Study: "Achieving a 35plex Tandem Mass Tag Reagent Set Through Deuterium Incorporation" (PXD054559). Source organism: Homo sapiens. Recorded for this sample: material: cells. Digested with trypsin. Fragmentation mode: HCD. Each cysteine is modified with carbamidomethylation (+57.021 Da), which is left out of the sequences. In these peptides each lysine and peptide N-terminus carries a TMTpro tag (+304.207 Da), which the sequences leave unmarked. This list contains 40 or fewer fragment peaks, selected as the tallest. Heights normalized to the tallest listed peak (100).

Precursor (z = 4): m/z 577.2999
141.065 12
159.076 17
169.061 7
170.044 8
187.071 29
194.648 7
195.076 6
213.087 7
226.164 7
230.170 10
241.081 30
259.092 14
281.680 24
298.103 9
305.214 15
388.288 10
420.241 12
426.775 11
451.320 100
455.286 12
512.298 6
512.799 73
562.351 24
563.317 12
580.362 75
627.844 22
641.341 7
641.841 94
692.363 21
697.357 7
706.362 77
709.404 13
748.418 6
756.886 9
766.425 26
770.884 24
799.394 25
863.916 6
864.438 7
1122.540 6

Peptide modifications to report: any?
No, there is none to report.

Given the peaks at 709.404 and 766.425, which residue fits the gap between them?
Observed difference: 57.021. Matching residue: glycine (G). Residue mass: 57.021.

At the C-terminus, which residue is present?
Lysine, K.

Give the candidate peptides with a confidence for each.
* DKGDEEEEGEEK | secure

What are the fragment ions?
451.320 y1, 641.841 b6++, 706.362 b7++, 580.362 y2, 512.799 b4++, 241.081 int EE-H2O, 187.071 int EG, 766.425 y4, 799.394 b9++, 281.680 y2-H2O++, 770.884 b8++, 562.351 y2-H2O, 159.076 int EG-CO, 305.214 cleaved tag, 259.092 int EE, 709.404 y3, 455.286 b3++, 420.241 b1, 426.775 b2++, 226.164 y1++, 169.061 int EG-H2O, 697.357 b7-H2O++, 863.916 b10++, 748.418 y4-H2O

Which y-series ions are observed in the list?
y1, y2, y3 and y4.